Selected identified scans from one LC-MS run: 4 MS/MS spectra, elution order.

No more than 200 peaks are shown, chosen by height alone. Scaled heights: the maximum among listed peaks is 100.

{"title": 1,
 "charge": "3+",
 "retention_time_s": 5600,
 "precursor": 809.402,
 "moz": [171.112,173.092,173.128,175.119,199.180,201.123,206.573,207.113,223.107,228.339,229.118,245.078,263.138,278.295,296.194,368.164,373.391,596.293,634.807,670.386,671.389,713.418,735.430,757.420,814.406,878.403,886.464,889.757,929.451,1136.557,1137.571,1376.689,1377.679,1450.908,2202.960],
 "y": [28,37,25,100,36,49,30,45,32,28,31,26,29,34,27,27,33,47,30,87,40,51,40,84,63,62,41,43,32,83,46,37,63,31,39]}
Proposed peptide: DSPLEHHLYVVSYESPGEIVR
Reliability: 0.90
Other possibilities: -
Elemental formula: C109H164N28O35
Theoretical neutral mass: 2425.1914 Da
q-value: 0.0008
Protein: dipeptidyl-peptidase IV (LOC127350221, A0A8C4NW34)
Annotated peaks: 175.119: y1 | 670.386: y6 | 757.420: y7 | 1136.557: y10 | 1377.679: b12 | 596.293: b10(2+) | 886.464: y8 | 671.389: y6 13C | 929.451: b8

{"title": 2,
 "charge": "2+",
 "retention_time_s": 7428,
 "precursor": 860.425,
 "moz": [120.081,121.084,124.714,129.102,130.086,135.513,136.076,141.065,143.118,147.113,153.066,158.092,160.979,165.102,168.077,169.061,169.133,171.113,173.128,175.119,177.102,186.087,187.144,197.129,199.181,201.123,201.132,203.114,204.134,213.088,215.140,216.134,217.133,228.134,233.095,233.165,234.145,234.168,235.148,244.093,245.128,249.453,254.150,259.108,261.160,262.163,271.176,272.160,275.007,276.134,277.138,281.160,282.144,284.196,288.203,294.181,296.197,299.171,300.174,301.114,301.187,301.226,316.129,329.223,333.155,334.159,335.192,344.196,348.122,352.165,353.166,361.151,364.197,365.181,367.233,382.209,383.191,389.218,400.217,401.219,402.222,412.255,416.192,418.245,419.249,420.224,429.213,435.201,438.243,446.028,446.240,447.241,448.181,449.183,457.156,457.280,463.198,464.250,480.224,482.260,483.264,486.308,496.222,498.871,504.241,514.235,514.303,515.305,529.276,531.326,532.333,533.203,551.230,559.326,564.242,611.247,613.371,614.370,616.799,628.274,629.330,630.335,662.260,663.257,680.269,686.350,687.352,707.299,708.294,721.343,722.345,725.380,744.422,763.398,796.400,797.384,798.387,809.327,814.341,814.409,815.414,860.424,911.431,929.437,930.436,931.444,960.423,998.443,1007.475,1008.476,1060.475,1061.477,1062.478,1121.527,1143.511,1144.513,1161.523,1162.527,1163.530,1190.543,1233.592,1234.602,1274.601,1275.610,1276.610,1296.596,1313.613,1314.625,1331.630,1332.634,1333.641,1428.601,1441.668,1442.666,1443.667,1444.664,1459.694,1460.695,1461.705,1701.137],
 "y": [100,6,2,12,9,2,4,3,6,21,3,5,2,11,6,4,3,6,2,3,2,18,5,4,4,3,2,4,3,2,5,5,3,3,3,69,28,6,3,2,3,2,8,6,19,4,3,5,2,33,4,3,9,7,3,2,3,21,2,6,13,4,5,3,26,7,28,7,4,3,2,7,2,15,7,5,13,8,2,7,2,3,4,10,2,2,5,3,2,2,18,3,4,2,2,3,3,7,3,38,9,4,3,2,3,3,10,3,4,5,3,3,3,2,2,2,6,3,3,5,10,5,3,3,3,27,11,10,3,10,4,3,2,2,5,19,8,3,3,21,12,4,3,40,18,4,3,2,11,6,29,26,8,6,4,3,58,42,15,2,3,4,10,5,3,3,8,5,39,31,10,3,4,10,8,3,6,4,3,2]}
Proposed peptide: IFQGLTMDQGFFTSK
Reliability: 0.99
Other possibilities: -
Elemental formula: C79H118N18O23S
Theoretical neutral mass: 1718.8338 Da
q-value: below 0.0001
Protein: Dihydropyrimidine dehydrogenase [NADP(+)] (dpydb, A0A8C4DAH5)
Annotated peaks: 120.081: immonium F | 233.165: a2 | 1161.523: y10 | 1162.527: y10 13C | 929.437: y8 | 1331.630: y12 | 482.260: y4 | 276.134: internal-FQ | 1332.634: y12 13C | 1060.475: y9 | 335.192: y3 | 234.145: y2 | 686.350: y6 | 1061.477: y9 13C | 333.155: internal-FQG | 147.113: y1 | 299.171: internal-QGL | 814.409: y7 | 797.384: y7-17 | 261.160: b2 | 446.240: b4 | 186.087: internal-QG | 930.436: y8 13C | 1163.530: y10 13C2 | 129.102: y1-18 | 815.414: y7 13C | 687.352: y6 13C | 629.330: y5 | 721.343: y13-18(2+) | 1274.601: y11 | 1333.641: y12 13C2 | 418.245: a4 | 1442.666: y13-17 | 483.264: y4 13C | 130.086: y1-17 | 254.150: internal-GLT-18 | 798.387: y7-17 13C | 1062.478: y9 13C2 | 389.218: b3 | 1443.667: y13-17 13C | 1313.613: y12-18 | 464.250: y4-18 | 334.159: internal-FQG 13C | 234.168: a2 13C | 171.113: internal-GL | 1459.694: y13 | 121.084: immonium F 13C | 143.118: internal-GL-28 | 301.114: internal-DQG | 1275.610: y11 13C | 531.326: a5 | 630.335: y5 13C | 158.092: internal-QG-28 | 216.134: y2-18 | 796.400: y7-18 | 1314.625: y12-18 13C | 272.160: internal-GLT | 215.140: internal-LT | 429.213: b4-17 | 187.144: internal-LT-28 | 262.163: b2 13C | 1441.668: y13-18 | 1460.695: y13 13C | 277.138: internal-FQ 13C | 931.444: y8 13C2 | 448.181: internal-DQGF | 197.129: internal-LT-18 | 348.122: internal-TMD | 1143.511: y10-18 | 860.424: precursor(2+) | 1276.610: y11 13C2 | 911.431: y8-18 | 480.224: internal-QGFF | 352.165: internal-GFF | 447.241: b4 13C | 235.148: y2 13C | 1444.664: y13-17 13C2 | 233.095: internal-TM | 1144.513: y10-18 13C | 1461.705: y13 13C2 | 532.333: a5 13C | 400.217: internal-QGLT | 300.174: internal-QGL 13C | 559.326: b5 | 419.249: a4 13C | 244.093: internal-DQ

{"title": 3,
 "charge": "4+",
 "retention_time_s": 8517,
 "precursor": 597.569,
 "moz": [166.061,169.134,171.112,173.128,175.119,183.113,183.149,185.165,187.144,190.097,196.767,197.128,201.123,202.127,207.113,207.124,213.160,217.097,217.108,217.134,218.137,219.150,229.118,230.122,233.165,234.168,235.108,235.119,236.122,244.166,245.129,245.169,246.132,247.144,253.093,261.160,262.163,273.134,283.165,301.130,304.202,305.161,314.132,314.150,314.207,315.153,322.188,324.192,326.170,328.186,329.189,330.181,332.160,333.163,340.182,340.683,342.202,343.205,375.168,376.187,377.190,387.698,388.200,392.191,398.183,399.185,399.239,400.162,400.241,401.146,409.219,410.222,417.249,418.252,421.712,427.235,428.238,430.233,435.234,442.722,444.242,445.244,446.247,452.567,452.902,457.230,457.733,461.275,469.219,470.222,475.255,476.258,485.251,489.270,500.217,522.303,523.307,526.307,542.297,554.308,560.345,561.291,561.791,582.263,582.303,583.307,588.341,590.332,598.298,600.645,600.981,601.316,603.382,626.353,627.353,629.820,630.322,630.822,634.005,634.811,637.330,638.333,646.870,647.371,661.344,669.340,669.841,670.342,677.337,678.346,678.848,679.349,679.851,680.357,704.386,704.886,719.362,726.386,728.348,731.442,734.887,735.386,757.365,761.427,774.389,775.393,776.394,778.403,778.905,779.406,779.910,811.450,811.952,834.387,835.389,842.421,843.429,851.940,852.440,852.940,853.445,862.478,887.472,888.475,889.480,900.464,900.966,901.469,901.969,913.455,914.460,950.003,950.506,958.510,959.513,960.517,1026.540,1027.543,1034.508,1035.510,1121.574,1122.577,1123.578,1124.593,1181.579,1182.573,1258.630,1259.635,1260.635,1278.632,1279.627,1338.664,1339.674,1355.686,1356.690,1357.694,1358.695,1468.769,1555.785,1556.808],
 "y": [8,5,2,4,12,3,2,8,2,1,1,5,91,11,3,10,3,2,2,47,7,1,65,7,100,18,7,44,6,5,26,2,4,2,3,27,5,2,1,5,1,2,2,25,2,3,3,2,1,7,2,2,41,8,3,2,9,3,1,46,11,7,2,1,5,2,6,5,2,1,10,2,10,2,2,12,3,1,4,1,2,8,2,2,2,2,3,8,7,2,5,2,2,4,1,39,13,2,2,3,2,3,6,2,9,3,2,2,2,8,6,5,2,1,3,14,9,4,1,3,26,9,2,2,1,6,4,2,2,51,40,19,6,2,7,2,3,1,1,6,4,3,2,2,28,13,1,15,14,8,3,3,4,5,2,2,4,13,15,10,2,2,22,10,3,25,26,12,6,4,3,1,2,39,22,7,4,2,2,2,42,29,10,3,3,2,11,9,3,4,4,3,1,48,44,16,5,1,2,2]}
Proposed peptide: FLDIVPFSLPHYALHDISFR
Reliability: 0.99
Other possibilities: -
Elemental formula: C116H167N27O28
Theoretical neutral mass: 2386.2474 Da
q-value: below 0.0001
Protein: Cytochrome P450 2G1 (LOC127363091, A0A8C4ENN1)
Annotated peaks: 233.165: a2 | 201.123: internal-SL | 229.118: internal-LD | 678.346: y11(2+) | 1355.686: y11 | 217.134: internal-PF-28 | 376.187: b3 | 235.119: internal-PH | 1356.690: y11 13C | 1121.574: y9 | 332.160: internal-PFS | 678.848: y11(2+) 13C | 958.510: y8 | 522.303: y4 | 1122.577: y9 13C | 774.389: y6 | 261.160: b2 | 245.129: internal-PF | 900.966: y15(2+) 13C | 637.330: y5 | 314.150: internal-PFS-18 | 900.464: y15(2+) | 887.472: y7 | 959.513: y8 13C | 679.349: y11(2+) 13C2 | 234.168: a2 13C | 1357.694: y11 13C2 | 778.403: y13(2+) | 852.440: y14(2+) 13C | 778.905: y13(2+) 13C | 629.820: y10(2+) | 775.393: y6 13C | 851.940: y14(2+) | 523.307: y4 13C | 175.119: y1 | 901.469: y15(2+) 13C2 | 1258.630: y10 | 202.127: internal-SL 13C | 377.190: b3 13C | 207.124: internal-PH-28 | 888.475: y7 13C | 409.219: y3 | 1123.578: y9 13C2 | 852.940: y14(2+) 13C2 | 1259.635: y10 13C | 630.322: y10(2+) 13C | 342.202: internal-LDI | 638.333: y5 13C | 582.303: internal-PHYAL | 333.163: internal-PFS 13C | 779.406: y13(2+) 13C2 | 461.275: a4 | 600.645: y15(3+) | 445.244: internal-PFSL | 185.165: internal-IV-28 | 235.108: internal-FS | 387.698: y6(2+) | 469.219: internal-PHYA | 328.186: internal-DIV | 230.122: internal-LD 13C | 960.517: y8 13C2 | 218.137: internal-PF-28 13C | 901.969: y15(2+) 13C3 | 236.122: internal-PH 13C | 669.340: y11-18(2+) | 600.981: y15(3+) 13C | 679.851: y11(2+) 13C3 | 169.134: internal-VP-28 | 601.316: y15(3+) 13C2 | 197.128: internal-VP | 398.183: internal-PHY | 301.130: internal-HY | 1358.695: y11 13C3 | 262.163: b2 13C | 489.270: b4 | 630.822: y10(2+) 13C2 | 843.429: y14-17(2+) | 173.128: internal-SL-28 | 734.887: y12(2+) | 435.234: y7-18(2+) | 246.132: internal-PF 13C | 669.841: y11-18(2+) 13C | 315.153: internal-PFS-18 13C | 183.113: internal-SL-18 | 561.291: y9(2+) | 207.113: internal-FS-28 | 583.307: internal-PHYAL 13C | 889.480: y7 13C2 | 735.386: y12(2+) 13C | 1338.664: y11-17 | 1260.635: y10 13C2 | 719.362: internal-PHYALH | 779.910: y13(2+) 13C3 | 322.188: y2 | 213.160: internal-IV | 343.205: internal-LDI 13C | 253.093: internal-HD | 670.342: y11-18(2+) 13C2 | 452.567: y11(3+) | 542.297: internal-PFSLP | 217.097: internal-FS-18 | 452.902: y11(3+) 13C | 470.222: internal-PHYA 13C | 388.200: y6(2+) 13C | 444.242: y7(2+) | 560.345: a5 | 446.247: internal-PFSL 13C | 853.445: y14(2+) 13C3 | 950.506: y16(2+) 13C | 410.222: y3 13C | 485.251: internal-HYAL | 273.134: internal-HY-28 | 399.185: internal-PHY 13C | 305.161: y2-17 | 757.365: y6-17 | 329.189: internal-DIV 13C | 588.341: b5 | 1468.769: y12 | 776.394: y6 13C2 | 392.191: y3-17 | 950.003: y16(2+) | 1339.674: y11-17 13C

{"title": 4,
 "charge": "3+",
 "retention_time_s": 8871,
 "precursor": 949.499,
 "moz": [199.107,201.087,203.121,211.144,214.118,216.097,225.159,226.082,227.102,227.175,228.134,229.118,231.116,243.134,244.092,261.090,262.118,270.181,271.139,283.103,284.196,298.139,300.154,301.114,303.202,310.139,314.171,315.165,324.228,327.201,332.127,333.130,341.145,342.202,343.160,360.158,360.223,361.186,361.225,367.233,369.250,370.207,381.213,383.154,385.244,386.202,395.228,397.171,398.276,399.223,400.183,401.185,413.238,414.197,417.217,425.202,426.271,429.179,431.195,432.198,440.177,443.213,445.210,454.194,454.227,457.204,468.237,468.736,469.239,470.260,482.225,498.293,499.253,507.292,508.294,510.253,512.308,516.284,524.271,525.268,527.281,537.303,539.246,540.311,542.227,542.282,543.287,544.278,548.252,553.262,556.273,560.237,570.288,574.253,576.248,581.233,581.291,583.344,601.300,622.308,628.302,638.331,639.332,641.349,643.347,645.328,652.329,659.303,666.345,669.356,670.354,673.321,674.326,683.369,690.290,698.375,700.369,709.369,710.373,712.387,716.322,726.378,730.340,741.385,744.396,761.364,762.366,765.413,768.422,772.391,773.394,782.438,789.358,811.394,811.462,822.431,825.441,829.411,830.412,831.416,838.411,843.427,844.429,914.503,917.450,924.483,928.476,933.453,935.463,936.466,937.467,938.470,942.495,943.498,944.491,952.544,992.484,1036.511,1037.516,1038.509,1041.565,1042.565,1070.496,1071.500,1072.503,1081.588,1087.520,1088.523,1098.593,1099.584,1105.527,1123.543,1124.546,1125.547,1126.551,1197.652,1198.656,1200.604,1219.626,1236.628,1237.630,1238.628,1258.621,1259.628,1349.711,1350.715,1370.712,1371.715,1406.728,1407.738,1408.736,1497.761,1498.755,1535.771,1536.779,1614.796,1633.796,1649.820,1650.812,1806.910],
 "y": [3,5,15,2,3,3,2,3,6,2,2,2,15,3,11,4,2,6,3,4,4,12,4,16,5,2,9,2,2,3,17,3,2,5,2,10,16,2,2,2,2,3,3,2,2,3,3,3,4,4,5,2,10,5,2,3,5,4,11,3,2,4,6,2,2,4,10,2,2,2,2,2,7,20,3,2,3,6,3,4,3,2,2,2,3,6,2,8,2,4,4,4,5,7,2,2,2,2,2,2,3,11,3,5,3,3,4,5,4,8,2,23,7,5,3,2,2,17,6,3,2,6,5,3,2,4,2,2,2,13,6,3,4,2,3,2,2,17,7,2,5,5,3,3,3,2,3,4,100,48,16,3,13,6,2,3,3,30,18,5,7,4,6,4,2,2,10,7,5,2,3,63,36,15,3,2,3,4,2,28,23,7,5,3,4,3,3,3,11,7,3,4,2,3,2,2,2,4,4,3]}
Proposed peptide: VMEALEVGIVGVNEGLLSTPEAMFGGVK
Reliability: 0.99
Other possibilities: -
Elemental formula: C126H208N30O40S2
Theoretical neutral mass: 2845.4606 Da
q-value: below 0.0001
Annotated peaks: 935.463: y9 | 1123.543: y11 | 936.466: y9 13C | 1124.546: y11 13C | 1036.511: y10 | 1236.628: y12 | 673.321: b6 | 1237.630: y12 13C | 507.292: y5 | 1037.516: y10 13C | 829.411: b8 | 332.127: internal-MEA | 709.369: y7 | 360.223: y4 | 301.114: internal-NEG | 937.467: y9 13C2 | 203.121: a2 | 1125.547: y11 13C2 | 231.116: b2 | 772.391: b7 | 942.495: b9 | 298.139: internal-PEA | 431.195: b4 | 1406.728: y14 | 244.092: internal-NE | 638.331: y6 | 468.237: y9(2+) | 360.158: b3 | 413.238: internal-ALEV | 314.171: internal-EAL | 544.278: b5 | 830.412: b8 13C | 1041.565: b10 | 1407.738: y14 13C | 1238.628: y12 13C2 | 674.326: b6 13C | 227.102: internal-PE | 516.284: a5 | 943.498: b9 13C | 710.373: y7 13C | 773.394: b7 13C | 270.181: internal-VGI | 445.210: internal-MEAL | 838.411: y8 | 414.197: internal-NEGL | 342.202: internal-LEV | 400.183: internal-GVNE | 1098.593: b11 | 303.202: y3 | 201.087: internal-EA | 429.179: internal-PEAM | 300.154: internal-EGL | 261.090: internal-ME | 1650.812: y16 13C | 1349.711: y13 | 1042.565: b10 13C | 399.223: internal-LEVG | 443.213: internal-EALE | 284.196: internal-GLL | 283.103: internal-NEG-18 | 1649.820: y16 | 1497.761: b15 | 226.082: internal-NE-18 | 1535.771: y15 | 1105.527: y11-18 | 271.139: internal-GVN | 938.470: y9 13C3 | 370.207: internal-VGVN | 243.134: internal-LE | 199.107: internal-TP | 508.294: y5 13C | 432.198: b4 13C | 333.130: internal-MEA 13C | 327.201: internal-GIVG | 639.332: y6 13C | 645.328: a6 | 914.503: a9 | 1408.736: y14 13C2 | 1350.715: y13 13C | 214.118: internal-VN | 1198.656: b12 13C | 1126.551: y11 13C3 | 216.097: internal-NE-28 | 917.450: y9-18 | 401.185: internal-GVNE 13C | 229.118: internal-EV | 831.416: b8 13C2 | 468.736: y9(2+) 13C | 1498.755: b15 13C | 811.394: b8-18 | 361.186: internal-FGGV | 262.118: internal-FGG | 1536.779: y15 13C | 1197.652: b12 | 369.250: internal-VGIV | 469.239: y9(2+) 13C2 | 924.483: b9-18 | 227.175: internal-LL | 361.225: y4 13C | 343.160: internal-VNE | 576.248: internal-PEAMF | 744.396: a7

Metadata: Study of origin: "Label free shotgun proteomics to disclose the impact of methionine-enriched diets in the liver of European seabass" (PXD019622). Sample origin: Dicentrarchus labrax. The proteins were cleaved with trypsin. Source instrument: Q Exactive.